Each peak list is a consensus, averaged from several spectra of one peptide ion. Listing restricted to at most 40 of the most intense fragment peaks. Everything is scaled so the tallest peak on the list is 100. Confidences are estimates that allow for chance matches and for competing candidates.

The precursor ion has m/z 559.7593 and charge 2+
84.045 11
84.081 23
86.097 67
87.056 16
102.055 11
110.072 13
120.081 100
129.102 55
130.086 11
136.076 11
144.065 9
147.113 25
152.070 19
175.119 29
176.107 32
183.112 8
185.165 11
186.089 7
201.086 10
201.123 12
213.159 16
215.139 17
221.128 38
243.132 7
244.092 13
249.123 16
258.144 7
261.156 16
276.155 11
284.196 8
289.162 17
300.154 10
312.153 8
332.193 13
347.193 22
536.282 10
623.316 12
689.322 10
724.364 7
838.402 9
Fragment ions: 147.11 y1 +K, 261.16 y2 +N, 332.19 y3 +A, 536.28 y5 +GF, 623.32 y6 +S, 724.36 y7 +T, 838.40 y8 +N, 129.10 y1-H2O, 130.09 y1-NH3, 152.07 a1, 84.08 imm. K-NH3, 87.06 imm. N, 120.08 imm. F
Best hit: F(diox)TNTSGFANK (secure)
Formula: C48H71N13O18
Monoisotopic mass: 1117.5040 Da
Species: Escherichia coli
Stretches of unproven order: F1-T2, G6-F7

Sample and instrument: The sample is from Escherichia coli. Peptides were fragmented with HCD.